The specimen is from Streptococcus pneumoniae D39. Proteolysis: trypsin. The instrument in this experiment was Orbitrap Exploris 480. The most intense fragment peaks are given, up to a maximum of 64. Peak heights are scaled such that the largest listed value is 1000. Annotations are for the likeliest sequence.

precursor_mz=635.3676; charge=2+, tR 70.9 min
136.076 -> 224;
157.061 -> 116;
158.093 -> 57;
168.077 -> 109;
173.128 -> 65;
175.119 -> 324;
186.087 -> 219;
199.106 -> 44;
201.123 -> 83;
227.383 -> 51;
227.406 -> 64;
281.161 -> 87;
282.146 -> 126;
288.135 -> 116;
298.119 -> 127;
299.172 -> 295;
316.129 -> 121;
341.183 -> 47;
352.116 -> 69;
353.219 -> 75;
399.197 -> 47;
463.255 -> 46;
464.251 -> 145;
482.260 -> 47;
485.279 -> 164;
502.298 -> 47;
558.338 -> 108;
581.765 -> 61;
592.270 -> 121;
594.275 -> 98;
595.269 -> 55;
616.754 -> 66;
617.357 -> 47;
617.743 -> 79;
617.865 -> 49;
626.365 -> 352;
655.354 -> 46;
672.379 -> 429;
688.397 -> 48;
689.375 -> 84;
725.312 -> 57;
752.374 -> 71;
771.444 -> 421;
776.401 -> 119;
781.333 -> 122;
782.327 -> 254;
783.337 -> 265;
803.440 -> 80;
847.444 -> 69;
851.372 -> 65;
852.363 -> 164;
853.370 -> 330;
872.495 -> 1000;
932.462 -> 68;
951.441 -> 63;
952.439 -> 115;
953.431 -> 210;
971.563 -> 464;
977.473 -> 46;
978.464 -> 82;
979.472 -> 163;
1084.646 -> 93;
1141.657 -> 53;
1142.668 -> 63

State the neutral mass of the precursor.
1268.721 Da, the result of (m/z minus 1.00728) times 2.

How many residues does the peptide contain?
It contains 12 residues.

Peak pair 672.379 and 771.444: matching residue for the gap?
Taking the difference yields 99.065, in agreement with valine (V), residue mass 99.068.

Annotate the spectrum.
y1 +R at 175.119; y5 at 558.338; y6 +N at 672.379; y7 +V at 771.444; y8 +T at 872.495; y9 +V at 971.563; y10 +L at 1084.646; b2 +QG at 186.087; b3 +L at 299.172; y6-NH3 at 655.354; b2-H2O at 168.077; b3-H2O at 281.161; b3-NH3 at 282.146; b5-NH3 at 482.260; a2 at 158.093; p-H2O^2 at 626.365; VT-CO internal at 173.128; VT internal at 201.123; VNGQ internal at 399.197

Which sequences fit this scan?
QGLVTVNGQVVR
Confidence: 0.99

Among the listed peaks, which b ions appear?
b2 and b3.

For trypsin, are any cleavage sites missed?
None.

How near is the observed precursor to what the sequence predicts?
That is an error of +0.4 ppm, since the calculated m/z is 635.3673.

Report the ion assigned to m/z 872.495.
At m/z 872.495 the ion is y8, which denotes the last 8 residues (TVNGQVVR), charge 1+.